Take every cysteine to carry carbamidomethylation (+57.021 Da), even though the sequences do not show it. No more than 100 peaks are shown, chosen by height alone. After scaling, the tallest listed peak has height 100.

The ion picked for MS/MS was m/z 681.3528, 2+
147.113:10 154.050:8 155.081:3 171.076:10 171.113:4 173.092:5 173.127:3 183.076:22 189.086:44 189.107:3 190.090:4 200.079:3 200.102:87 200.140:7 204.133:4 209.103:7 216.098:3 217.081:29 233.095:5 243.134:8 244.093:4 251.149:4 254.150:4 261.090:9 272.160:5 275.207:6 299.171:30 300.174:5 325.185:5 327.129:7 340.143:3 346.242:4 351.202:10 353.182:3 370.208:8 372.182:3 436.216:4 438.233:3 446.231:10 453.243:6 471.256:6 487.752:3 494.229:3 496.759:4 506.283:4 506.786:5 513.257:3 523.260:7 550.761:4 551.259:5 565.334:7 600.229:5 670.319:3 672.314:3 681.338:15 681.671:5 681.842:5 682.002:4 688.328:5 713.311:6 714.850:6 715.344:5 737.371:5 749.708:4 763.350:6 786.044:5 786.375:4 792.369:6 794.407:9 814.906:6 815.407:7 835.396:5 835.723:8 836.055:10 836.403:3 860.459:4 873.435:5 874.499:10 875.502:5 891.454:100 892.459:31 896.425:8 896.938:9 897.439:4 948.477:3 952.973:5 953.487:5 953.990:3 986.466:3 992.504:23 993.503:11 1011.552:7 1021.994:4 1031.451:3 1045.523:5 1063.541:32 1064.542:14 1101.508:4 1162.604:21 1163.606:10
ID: AQVATPGGDTIFGK
Certainty: secure, 99%
Alternatives: none close
Modifications: none
Precursor error: -5.6 ppm
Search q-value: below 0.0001
Source protein: Histidine triad nucleotide binding protein 1 (Hint1, A0A8C2N0K0)
Position in protein: 8-21
Taxon: Cricetulus griseus
Measured neutral mass: 1360.691 Da
Residues whose order the peaks leave open: A1-Q2, G7-D9, T10-I11
Annotated peaks: 147.113 = y_1 | 204.133 = y_2 | 351.202 = y_3 | 565.334 = y_5 | 794.407 = y_8 | 891.454 = y_9 | 446.231 = y_9++ | 992.504 = y_10 | 496.759 = y_10++ | 1063.541 = y_11 | 1162.604 = y_12 | 200.102 = b_2 | 299.171 = b_3 | 370.208 = b_4 | 471.256 = b_5 | 487.752 = y_10-H2O++ | 1045.523 = y_11-H2O | 183.076 = b_2-NH3 | 353.182 = b_4-NH3 | 453.243 = b_5-H2O | 155.081 = internal PG | 171.113 = internal VA | 173.092 = internal AT | 189.086 = internal DT-CO | 217.081 = internal DT | 254.150 = internal VAT-H2O | 272.160 = internal VAT | 327.129 = internal PGGD | 190.090 = internal DT-CO iso1 | 300.174 = b_3 iso1 | 892.459 = y_9 iso1 | 993.503 = y_10 iso1 | 1064.542 = y_11 iso1 | 1163.606 = y_12 iso1

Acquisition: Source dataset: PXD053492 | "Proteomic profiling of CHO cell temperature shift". The sample was obtained from Cricetulus griseus. The sample: strain: CHO-K1 (monoclonal antibody producing); material: cells; medium: SFM-II; treatment: temperature shift to 31 °C. Enzyme used for proteolysis: trypsin. Instrument used: Orbitrap Eclipse. Fragmentation used: HCD.